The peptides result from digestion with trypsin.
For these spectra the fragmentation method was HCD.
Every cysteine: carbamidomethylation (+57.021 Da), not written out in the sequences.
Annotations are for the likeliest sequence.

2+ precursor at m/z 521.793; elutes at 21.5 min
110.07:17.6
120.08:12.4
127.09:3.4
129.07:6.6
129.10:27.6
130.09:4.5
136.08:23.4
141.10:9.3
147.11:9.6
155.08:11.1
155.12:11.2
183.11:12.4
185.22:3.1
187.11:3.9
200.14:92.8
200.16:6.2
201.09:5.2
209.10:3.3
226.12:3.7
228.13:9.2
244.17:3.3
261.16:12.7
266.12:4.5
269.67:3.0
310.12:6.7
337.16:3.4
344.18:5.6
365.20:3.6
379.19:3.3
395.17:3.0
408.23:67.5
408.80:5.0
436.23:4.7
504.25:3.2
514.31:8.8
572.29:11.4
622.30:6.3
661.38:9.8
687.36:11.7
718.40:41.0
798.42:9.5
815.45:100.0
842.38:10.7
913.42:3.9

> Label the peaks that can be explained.
147.11 y1; 244.17 y2; 514.31 y4; 661.38 y5; 718.40 y6; 815.45 y7; 408.23 y7++; 228.13 b2; 129.10 y1-H2O; 130.09 y1-NH3; 798.42 y7-NH3; 200.14 a2; 127.09 internal PG-CO; 155.08 internal PG; 572.29 internal PGFNR; 120.08 Imm-F

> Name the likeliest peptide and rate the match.
NIPGFNRPK (very high, 99%)